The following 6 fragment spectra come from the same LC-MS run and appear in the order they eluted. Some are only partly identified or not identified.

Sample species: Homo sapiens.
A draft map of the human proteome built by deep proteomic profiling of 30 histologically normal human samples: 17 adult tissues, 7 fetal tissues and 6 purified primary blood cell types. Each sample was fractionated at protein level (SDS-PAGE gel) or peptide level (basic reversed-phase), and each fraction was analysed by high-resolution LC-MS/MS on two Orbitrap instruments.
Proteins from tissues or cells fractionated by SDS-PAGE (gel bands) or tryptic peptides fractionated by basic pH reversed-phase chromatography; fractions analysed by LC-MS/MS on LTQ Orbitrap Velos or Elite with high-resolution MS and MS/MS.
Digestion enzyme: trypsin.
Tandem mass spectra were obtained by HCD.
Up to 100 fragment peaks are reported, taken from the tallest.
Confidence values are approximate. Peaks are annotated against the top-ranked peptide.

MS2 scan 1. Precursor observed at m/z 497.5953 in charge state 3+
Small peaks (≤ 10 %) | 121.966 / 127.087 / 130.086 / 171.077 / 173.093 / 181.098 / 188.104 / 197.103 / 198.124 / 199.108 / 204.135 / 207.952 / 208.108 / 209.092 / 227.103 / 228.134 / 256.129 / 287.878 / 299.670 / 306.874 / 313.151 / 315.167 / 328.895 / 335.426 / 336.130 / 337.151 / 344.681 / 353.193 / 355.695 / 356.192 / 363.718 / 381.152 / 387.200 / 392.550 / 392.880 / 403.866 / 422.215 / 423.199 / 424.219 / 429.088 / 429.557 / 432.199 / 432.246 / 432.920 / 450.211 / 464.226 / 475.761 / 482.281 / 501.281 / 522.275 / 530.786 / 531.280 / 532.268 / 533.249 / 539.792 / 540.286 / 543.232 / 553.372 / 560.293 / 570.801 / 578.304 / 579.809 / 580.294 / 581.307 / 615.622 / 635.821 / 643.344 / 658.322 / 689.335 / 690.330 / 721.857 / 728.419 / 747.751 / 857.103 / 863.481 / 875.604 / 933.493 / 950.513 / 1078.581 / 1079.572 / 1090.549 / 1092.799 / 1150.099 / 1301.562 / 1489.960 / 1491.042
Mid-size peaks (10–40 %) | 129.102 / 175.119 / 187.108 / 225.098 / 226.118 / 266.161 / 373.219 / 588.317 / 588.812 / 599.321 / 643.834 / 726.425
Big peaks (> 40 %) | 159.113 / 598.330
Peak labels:
175.119,y(1)
373.219,y(3)
501.281,y(4)
598.330,y(5)
299.670,y(5) 2+
726.425,y(6)
363.718,y(6) 2+
863.481,y(7)
432.246,y(7) 2+
950.513,y(8)
475.761,y(8) 2+
1079.572,y(9)
540.286,y(9) 2+
588.812,y(10) 2+
187.108,b(2)
315.167,b(3)
356.192,y(3)-NH3
581.307,y(5)-NH3
933.493,y(8)-NH3
531.280,y(9)-H2O 2+
579.809,y(10)-H2O 2+
580.294,y(10)-NH3 2+
643.834,y(11)-H2O 2+
159.113,a(2)
181.098,internal PT-H2O
197.103,internal SH-CO
198.124,internal QP-CO
199.108,internal PT
225.098,internal SH
226.118,internal QP
227.103,internal PQ[Deamidated]
228.134,internal VQ
266.161,internal HK
353.193,internal SHK
424.219,internal PQPT
Rank 1: SVQPQ[Deamidated]SHKPQPTR
Probability correct: 80%
Lower-ranked matches: SVQ[Deamidated]PQSHKPQPTR (prob. 10%); SVQPQSHKPQPTR picked at isotope +1 (prob. 10%)
Organism: Homo sapiens

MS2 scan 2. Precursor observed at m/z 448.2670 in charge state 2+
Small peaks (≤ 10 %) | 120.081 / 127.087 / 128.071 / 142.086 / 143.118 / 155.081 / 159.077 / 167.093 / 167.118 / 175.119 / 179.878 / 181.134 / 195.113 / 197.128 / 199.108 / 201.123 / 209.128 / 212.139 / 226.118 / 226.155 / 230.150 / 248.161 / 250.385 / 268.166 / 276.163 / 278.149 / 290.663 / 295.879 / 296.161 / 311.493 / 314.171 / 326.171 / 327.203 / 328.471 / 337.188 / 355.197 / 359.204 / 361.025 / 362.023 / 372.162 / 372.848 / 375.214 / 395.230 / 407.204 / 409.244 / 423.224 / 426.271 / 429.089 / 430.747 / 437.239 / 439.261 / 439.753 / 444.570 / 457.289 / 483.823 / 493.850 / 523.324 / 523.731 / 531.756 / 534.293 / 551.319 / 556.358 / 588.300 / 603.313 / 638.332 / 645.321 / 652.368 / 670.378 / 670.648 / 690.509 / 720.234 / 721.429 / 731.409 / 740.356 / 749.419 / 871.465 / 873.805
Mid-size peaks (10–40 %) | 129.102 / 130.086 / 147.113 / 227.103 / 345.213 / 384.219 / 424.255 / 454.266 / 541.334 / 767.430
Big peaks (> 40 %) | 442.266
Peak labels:
147.113,y(1)
248.161,y(2)
345.213,y(3)
442.266,y(4)
541.334,y(5)
670.378,y(6)
767.430,y(7)
384.219,y(7) 2+
226.155,b(2)
355.197,b(3)
454.266,b(4)
551.319,b(5)
276.163,b(5) 2+
749.419,b(7)
375.214,b(7) 2+
129.102,y(1)-H2O
130.086,y(1)-NH3
230.150,y(2)-H2O
424.255,y(4)-H2O
523.324,y(5)-H2O
652.368,y(6)-H2O
209.128,b(2)-NH3
337.188,b(3)-H2O
437.239,b(4)-NH3
534.293,b(5)-NH3
731.409,b(7)-H2O
327.203,a(3)
426.271,a(4)
721.429,a(7)
439.261,prec-H2O 2+
439.753,prec-NH3 2+
167.118,internal PP-CO
195.113,internal PP
197.128,internal VP
199.108,internal PT
227.103,internal PE
278.149,internal PPT-H2O
296.161,internal PPT
326.171,internal PEV
395.230,internal VPPT
423.224,internal PEVP
Rank 1: KPEVPPTK
Probability correct: 99%
Lower-ranked matches: -
Theoretical neutral mass: 894.5175 Da; Organism: Homo sapiens

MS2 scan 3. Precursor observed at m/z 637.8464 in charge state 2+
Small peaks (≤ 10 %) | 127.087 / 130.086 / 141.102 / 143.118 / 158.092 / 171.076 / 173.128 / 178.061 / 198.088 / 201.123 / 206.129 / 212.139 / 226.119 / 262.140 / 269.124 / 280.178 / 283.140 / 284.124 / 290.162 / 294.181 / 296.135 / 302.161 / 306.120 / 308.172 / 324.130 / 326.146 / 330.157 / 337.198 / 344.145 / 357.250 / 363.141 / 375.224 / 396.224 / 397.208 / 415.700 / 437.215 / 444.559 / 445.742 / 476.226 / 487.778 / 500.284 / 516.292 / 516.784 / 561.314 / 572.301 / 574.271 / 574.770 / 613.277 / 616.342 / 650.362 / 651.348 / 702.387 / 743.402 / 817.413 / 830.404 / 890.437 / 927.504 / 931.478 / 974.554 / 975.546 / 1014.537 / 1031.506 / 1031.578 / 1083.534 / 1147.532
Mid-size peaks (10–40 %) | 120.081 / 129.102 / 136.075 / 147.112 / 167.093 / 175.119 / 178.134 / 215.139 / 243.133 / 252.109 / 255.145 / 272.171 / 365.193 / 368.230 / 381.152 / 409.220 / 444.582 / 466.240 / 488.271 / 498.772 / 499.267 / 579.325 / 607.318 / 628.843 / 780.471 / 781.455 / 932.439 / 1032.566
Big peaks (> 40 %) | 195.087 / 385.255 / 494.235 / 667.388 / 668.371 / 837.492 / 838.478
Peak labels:
175.119,y(1)
272.171,y(2)
385.255,y(3)
500.284,y(4)
668.371,y(6)
781.455,y(7)
838.478,y(8)
488.271,y(9) 2+
1032.566,y(10)
516.784,y(10) 2+
243.133,b(2)
437.215,b(4)
494.235,b(5)
607.318,b(6)
890.437,b(9)
158.092,y(1)-NH3
255.145,y(2)-NH3
368.230,y(3)-NH3
651.348,y(6)-NH3
572.301,y(11)-H2O 2+
476.226,b(5)-H2O
215.139,a(2)
409.220,a(4)
466.240,a(5)
579.325,a(6)
628.843,prec-H2O 2+
167.093,internal GH-CO
195.087,internal GH
252.109,internal GHG
284.124,internal PAN[Deamidated]
306.120,internal EGH-H2O
308.172,internal HGL
324.130,internal EGH
365.193,internal GHGL
381.152,internal EGHG
397.208,internal LPAN[Deamidated]
Rank 1: LEGHGLPAN[Deamidated]LPR
Probability correct: 99%
Lower-ranked matches: -
Theoretical neutral mass: 1273.6779 Da; Organism: Homo sapiens

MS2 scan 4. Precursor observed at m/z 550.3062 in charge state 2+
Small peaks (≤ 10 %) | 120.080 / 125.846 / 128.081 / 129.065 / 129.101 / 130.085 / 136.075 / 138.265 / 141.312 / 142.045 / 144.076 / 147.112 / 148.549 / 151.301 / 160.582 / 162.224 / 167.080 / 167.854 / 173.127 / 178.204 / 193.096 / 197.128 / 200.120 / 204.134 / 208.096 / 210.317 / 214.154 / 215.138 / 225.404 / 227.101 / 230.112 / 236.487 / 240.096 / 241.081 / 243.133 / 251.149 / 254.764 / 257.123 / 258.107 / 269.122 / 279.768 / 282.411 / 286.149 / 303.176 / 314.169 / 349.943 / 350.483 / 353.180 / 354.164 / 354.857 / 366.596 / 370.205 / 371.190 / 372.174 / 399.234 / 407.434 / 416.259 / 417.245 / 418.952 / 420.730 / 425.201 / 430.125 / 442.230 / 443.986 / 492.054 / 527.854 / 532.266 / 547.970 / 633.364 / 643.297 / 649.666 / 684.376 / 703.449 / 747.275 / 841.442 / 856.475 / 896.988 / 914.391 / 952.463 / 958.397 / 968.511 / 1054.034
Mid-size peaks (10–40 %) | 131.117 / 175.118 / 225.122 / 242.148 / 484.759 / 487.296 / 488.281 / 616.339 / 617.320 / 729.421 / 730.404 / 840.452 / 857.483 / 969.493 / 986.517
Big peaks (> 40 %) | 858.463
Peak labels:
175.118,y(1)
303.176,y(2)
416.259,y(3)
487.296,y(4)
616.339,y(5)
729.421,y(6)
858.463,y(7)
986.517,y(8)
242.148,b(2)
371.190,b(3)
286.149,y(2)-NH3
399.234,y(3)-NH3
840.452,y(7)-H2O
841.442,y(7)-NH3
420.730,y(7)-H2O 2+
968.511,y(8)-H2O
969.493,y(8)-NH3
484.759,y(8)-H2O 2+
225.122,b(2)-NH3
353.180,b(3)-H2O
354.164,b(3)-NH3
214.154,a(2)
215.138,internal Q[Deamidated]L-CO
230.112,internal QQ[Deamidated]-CO
243.133,internal Q[Deamidated]L
258.107,internal QQ[Deamidated]
314.169,internal LEA
372.174,internal Q[Deamidated]LE
442.230,internal EALQ
Rank 1: IQQ[Deamidated]LEALQR
Probability correct: 90%
Lower-ranked matches: -
Theoretical neutral mass: 1098.6033 Da; Organism: Homo sapiens

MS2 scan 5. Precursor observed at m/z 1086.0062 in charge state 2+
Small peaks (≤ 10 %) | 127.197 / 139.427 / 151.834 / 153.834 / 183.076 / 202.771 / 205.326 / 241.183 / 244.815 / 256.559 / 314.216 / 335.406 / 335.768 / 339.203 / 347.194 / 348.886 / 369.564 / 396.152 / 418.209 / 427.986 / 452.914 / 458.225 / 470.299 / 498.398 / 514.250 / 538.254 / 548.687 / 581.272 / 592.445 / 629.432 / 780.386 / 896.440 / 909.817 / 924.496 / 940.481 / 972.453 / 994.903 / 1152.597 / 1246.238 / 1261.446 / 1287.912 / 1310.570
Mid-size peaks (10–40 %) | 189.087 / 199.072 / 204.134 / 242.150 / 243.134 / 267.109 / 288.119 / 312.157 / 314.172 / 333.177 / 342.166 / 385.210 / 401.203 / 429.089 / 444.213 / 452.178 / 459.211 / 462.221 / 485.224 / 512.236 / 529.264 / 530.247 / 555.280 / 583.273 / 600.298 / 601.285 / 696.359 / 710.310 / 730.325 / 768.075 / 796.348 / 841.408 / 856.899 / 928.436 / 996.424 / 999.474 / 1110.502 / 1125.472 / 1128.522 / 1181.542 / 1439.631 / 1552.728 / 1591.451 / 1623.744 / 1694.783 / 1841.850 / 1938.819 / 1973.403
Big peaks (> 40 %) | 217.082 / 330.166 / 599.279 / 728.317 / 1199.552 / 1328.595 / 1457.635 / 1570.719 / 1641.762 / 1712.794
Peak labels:
204.134,y(2)
333.177,y(3)
462.221,y(4)
599.279,y(5)
728.317,y(6)
841.408,y(7)
928.436,y(8)
999.474,y(9)
1128.522,y(10)
1199.552,y(11)
1328.595,y(12)
1457.635,y(13)
1570.719,y(14)
1641.762,y(15)
1712.794,y(16)
856.899,y(16) 2+
1841.850,y(17)
217.082,b(2)
330.166,b(3)
459.211,b(4)
530.247,b(5)
601.285,b(6)
972.453,b(9)
444.213,y(4)-H2O
581.272,y(5)-H2O
710.310,y(6)-H2O
1110.502,y(10)-H2O
1181.542,y(11)-H2O
1310.570,y(12)-H2O
1439.631,y(13)-H2O
1552.728,y(14)-H2O
1623.744,y(15)-H2O
1694.783,y(16)-H2O
199.072,b(2)-H2O
312.157,b(3)-H2O
512.236,b(5)-H2O
583.273,b(6)-H2O
696.359,b(7)-H2O
189.087,a(2)
243.134,internal EL
267.109,internal EH
288.119,internal EAS
314.172,internal LQ[Deamidated]A
385.210,internal LQ[Deamidated]AA
396.152,internal EHE
401.203,internal EASL
Rank 1: SELQ[Deamidated]AALEEAEASLEHEEGK
Probability correct: 99%
Lower-ranked matches: -
Theoretical neutral mass: 2169.9914 Da; Organism: Homo sapiens

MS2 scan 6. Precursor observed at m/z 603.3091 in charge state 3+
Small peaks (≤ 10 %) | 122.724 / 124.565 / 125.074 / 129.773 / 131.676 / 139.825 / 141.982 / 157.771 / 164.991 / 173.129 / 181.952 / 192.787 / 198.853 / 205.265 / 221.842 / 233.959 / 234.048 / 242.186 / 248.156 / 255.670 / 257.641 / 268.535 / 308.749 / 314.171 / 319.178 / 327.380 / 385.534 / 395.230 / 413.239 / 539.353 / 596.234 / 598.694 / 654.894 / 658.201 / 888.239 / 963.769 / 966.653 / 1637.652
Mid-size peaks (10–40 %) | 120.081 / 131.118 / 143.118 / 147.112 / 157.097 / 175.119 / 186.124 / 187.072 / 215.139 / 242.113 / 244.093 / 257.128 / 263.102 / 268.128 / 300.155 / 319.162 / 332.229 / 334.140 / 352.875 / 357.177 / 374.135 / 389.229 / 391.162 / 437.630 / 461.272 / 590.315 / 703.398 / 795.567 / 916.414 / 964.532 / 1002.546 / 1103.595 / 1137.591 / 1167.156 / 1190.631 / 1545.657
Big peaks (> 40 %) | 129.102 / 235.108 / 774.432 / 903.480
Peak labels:
147.112,y(1)
332.229,y(3)
461.272,y(4)
590.315,y(5)
703.398,y(6)
774.432,y(7)
903.480,y(8)
1002.546,y(9)
1103.595,y(10)
1190.631,y(11)
157.097,b(1)
268.128,b(2)-NH3
129.102,a(1)
300.155,internal VEA
314.171,internal EAL
334.140,internal DFA
391.162,internal QDF
413.239,internal VEAL
120.081,immonium F
Rank 1: [Carbamyl]-LQDFASTVEALEEGKK
Probability correct: 99%
Lower-ranked matches: -
Theoretical neutral mass: 1806.9000 Da; Organism: Homo sapiens